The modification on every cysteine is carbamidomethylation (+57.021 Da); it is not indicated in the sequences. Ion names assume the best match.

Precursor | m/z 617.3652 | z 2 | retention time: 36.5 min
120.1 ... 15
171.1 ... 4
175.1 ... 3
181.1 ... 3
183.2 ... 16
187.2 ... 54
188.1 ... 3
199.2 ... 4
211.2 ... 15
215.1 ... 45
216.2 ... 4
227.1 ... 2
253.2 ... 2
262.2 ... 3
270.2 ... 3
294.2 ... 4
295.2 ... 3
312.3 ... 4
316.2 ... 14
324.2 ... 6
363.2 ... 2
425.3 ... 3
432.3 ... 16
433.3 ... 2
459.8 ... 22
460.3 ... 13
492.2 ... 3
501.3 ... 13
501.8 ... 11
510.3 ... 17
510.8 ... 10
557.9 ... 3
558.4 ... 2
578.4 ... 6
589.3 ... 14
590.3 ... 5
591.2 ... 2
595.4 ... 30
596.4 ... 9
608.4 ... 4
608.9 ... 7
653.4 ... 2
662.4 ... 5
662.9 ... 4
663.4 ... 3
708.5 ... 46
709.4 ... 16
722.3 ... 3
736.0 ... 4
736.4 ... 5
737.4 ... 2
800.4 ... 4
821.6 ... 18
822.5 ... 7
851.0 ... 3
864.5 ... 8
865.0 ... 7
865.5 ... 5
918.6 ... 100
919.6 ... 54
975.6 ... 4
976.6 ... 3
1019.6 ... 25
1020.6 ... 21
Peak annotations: 175.1: y1 | 187.2: a2 | 215.1: b2 | 262.2: y2 | 316.2: b3 | 432.3: y4 | 433.3: y4 M+1 | 459.8: y8++ | 501.3: y9-H2O++ | 510.3: y9++ | 578.4: y5-NH3 | 595.4: y5 | 596.4: y5 M+1 | 608.4: p-H2O++ | 708.5: y6 | 709.4: y6 M+1 | 821.6: y7 | 822.5: y7 M+1 | 918.6: y8 | 919.6: y8 M+1 | 1019.6: y9
Ranking:
#1 TLTPILYGLSR (99%)
Modifications: none; Formula: C57H96N14O16; Share of listed intensity explained: 67%; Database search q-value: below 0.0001; Source protein: Endonuclease GajA/Old nuclease/RecF-like AAA domain-containing protein (Nmar_1398, A9A3N2); Location: 454-464; Protein's organism: Nitrosopumilus maritimus; Measured neutral mass: 1232.716 Da; Residues the ladder does not order: T1-L2, G8-L9

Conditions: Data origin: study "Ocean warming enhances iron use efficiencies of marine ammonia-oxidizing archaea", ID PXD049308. Organism of origin: Nitrosopumilus maritimus SCM1. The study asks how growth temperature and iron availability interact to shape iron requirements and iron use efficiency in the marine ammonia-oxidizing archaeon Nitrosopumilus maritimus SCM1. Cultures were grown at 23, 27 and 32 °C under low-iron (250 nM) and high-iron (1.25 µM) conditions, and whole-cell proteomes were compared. The sample: strain: SCM1; material: whole cells; medium: trace metal clean medium with 1 mM ammonia. The digest was prepared with trypsin. The mass spectrometer used for acquisition was Orbitrap Fusion. Fragment tolerance: 0.5 m/z.